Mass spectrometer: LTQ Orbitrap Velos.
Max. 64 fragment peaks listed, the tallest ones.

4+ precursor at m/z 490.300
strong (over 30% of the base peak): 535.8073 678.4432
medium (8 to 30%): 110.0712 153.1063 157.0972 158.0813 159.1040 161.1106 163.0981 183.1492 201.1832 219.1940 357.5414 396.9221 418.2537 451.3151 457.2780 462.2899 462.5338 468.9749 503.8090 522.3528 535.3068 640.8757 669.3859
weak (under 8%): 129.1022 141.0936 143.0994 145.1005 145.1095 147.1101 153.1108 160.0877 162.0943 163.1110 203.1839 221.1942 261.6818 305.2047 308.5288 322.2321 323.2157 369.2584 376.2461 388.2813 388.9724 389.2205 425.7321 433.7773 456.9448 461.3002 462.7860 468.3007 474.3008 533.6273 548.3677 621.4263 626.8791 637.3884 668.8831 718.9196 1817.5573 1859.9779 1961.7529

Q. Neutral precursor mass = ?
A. The m/z less the proton mass (1.00728), all multiplied by 4, is 1957.171 Da.

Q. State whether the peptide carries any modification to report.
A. Yes, specifically an iTRAQ 8-plex tag on the N-terminus, an iTRAQ 8-plex tag on K1, oxidation on M4 and an iTRAQ 8-plex tag on K10.

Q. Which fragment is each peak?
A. {"y1+ +K[iTRAQ8plex]": 451.3151, "y2+ +A": 522.3528, "y2++": 261.6818, "y3+ +V": 621.4263, "y4+ +G": 678.4432, "b1++ +[iTRAQ8plex]-K[iTRAQ8plex]": 369.2584, "b2++ +E": 433.7773, "b3++ +G": 462.2899, "b4++ +M[Oxidation]": 535.8073, "b6++ +PI": 640.8757, "b7++ +G": 669.3859, "b8++ +V": 718.9196, "prec-CH4SO++++": 474.3008, "GV-CO internal": 129.1022, "GV internal": 157.0972, "b3++ isotope": 462.7860}

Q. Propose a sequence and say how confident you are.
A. [iTRAQ8plex]-K[iTRAQ8plex]EGM[Oxidation]PIGVAK[iTRAQ8plex]
Assignment confidence: 0.99

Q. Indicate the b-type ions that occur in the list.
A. b1, b2, b3, b4, b6, b7 and b8.

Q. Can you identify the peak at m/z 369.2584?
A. Identity of m/z 369.2584: b1++ - the first residue (K), charge 2+.

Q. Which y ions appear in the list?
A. y1, y2, y3 and y4.